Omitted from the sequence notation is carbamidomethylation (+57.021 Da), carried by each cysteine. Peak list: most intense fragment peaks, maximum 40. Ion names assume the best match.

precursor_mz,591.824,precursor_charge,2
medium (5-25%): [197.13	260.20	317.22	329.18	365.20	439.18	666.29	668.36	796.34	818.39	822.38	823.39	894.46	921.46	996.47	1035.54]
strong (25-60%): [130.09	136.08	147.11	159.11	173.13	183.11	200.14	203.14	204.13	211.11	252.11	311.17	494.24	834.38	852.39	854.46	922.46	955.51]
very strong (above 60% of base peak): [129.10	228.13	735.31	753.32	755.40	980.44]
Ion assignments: y1-H2O at 129.10 | y1-NH3 at 130.09 | immonium Y at 136.08 | y1 at 147.11 | a2 at 200.14 | y2 at 204.13 | b2-NH3 at 211.11 | b2 at 228.13 | b3-H2O at 311.17 | y3 at 317.22 | b3 at 329.18 | internal-SSTY at 439.18 | y6 at 668.36 | y7 at 755.40 | y8 at 854.46 | y9 at 955.51
First choice: LNTVSSTYIGK
Confidence in the match: very strong
PTMs: none | Formula: C52H87N13O18 | Calculated mass: 1181.6292 Da | Intensity explained: 46% | Observed mass: 1181.633 Da

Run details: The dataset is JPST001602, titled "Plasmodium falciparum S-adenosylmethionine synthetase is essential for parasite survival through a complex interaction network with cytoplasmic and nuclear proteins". The digesting enzyme was trypsin. Fragmentation: HCD.